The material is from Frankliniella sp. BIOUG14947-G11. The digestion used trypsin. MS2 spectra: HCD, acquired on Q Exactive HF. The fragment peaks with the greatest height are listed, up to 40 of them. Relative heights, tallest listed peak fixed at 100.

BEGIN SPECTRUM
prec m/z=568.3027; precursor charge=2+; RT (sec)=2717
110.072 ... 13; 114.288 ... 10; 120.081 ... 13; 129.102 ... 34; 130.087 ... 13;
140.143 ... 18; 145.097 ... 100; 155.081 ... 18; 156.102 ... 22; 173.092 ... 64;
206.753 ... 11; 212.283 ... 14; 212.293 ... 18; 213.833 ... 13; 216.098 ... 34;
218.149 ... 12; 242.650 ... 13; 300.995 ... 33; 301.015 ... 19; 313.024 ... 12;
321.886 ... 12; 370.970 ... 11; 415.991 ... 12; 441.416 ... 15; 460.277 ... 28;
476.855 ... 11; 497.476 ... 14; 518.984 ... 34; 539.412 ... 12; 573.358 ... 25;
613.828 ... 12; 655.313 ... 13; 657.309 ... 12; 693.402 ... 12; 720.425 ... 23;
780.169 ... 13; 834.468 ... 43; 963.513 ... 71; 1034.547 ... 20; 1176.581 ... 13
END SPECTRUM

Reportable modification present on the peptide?
None to report.

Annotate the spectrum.
| m/z | ion |
|---|---|
| 218.149 | y2+ +AK |
| 460.277 | y4+ +EL |
| 573.358 | y5+ +I |
| 720.425 | y6+ +F |
| 834.468 | y7+ +N |
| 963.513 | y8+ +E |
| 1034.547 | y9+ +A |
| 173.092 | b2+ +TA |
| 129.102 | y1-H2O+ |
| 130.087 | y1-NH3+ |
| 155.081 | b2-H2O+ |
| 145.097 | a2+ |
| 120.081 | imm(F) |

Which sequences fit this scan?
TAENFIELAK, 0.99